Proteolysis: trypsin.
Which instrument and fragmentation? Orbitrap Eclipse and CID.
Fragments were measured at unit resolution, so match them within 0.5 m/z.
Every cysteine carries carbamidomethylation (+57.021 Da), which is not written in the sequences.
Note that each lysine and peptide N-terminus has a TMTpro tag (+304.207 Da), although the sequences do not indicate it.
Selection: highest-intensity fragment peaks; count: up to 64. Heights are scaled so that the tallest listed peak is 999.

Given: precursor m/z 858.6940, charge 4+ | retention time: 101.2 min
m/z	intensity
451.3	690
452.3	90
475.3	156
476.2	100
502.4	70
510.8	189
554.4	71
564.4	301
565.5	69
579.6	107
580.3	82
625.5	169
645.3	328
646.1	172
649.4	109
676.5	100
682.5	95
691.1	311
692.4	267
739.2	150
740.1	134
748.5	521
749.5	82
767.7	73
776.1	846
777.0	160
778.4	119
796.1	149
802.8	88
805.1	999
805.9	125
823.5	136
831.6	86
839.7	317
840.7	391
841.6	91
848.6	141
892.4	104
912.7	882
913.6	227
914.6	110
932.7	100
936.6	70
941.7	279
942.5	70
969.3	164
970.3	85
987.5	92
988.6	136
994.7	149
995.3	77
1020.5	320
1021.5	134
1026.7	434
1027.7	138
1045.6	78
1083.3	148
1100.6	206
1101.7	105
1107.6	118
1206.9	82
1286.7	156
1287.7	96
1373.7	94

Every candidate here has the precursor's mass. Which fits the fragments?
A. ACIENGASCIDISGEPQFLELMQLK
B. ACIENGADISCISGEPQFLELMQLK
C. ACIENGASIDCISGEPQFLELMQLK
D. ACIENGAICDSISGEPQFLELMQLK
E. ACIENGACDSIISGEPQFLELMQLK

ACIENGASCIDISGEPQFLELMQLK, option A.

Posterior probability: 99%
Labelled peaks: y1 = 451.3, y1 iso1 = 452.3, b8 2+ = 554.4, y2 = 564.4, y2 iso1 = 565.5, b3 = 649.4, b10 2+ = 691.1, y3 = 692.4, b11 2+ = 748.5, y10 2+ = 776.1, b4 = 778.4, b12 2+ = 805.1, y4 = 823.5, b13-H2O 2+ = 839.7, y11 2+ = 840.7, b13 2+ = 848.6, b5 = 892.4, y13 2+ = 912.7, y5 = 936.6, b15 2+ = 941.7, y14 2+ = 969.3, b7 = 1020.5, b7 iso1 = 1021.5, y15 2+ = 1026.7, y16 2+ = 1083.3, b8 = 1107.6, y18 2+ = 1206.9